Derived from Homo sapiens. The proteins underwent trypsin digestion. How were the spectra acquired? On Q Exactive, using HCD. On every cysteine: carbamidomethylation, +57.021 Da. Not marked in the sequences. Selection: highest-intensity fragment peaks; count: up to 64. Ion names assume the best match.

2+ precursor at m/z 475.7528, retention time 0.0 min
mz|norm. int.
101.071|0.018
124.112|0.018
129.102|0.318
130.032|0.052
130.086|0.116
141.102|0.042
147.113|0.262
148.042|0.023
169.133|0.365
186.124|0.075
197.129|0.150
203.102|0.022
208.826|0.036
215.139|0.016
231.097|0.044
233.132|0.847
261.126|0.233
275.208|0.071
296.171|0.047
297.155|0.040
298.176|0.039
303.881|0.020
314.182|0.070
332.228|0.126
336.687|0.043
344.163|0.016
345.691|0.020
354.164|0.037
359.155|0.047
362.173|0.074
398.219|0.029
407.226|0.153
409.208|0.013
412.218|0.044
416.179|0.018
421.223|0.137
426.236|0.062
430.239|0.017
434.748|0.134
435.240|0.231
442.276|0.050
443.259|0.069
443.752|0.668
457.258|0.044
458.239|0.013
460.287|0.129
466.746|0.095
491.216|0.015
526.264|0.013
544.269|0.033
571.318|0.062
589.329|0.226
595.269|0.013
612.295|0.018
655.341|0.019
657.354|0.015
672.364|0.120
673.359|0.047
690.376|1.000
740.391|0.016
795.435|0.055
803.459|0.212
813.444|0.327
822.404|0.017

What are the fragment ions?
y1 +K (147.113), y2 +K (275.208), y3 +G (332.228), y4 +Q (460.287), y5 +E (589.329), y6 +T (690.376), y6(2+) (345.691), y7 +L (803.459), b2 +M[Oxidation]L (261.126), b3 +T (362.173), b4 +E (491.216), y1-18 (129.102), y1-17 (130.086), y4-18 (442.276), y4-17 (443.259), y5-18 (571.318), y6-18 (672.364), y6-18(2+) (336.687), b2-64 (197.129), b3-64 (298.176), b3-18 (344.163), b6-64 (612.295), b7-64 (740.391), a2 (233.132), precursor-64(2+) (443.752), precursor-18(2+) (466.746), int. GK (186.124), int. TE-28 (203.102), int. LT (215.139), int. TE (231.097), int. QGK (314.182), int. TEQ (359.155), int. TEQG (416.179), imm Q (101.071)

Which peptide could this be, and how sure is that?
M[Oxidation]LTEQGKK (confident, 99%)

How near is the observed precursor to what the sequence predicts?
The calculated m/z comes out at 475.7524, for an error of +0.8 ppm.

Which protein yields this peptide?
NAD(P) transhydrogenase, mitochondrial (NNT, Q13423), residues 950 to 957.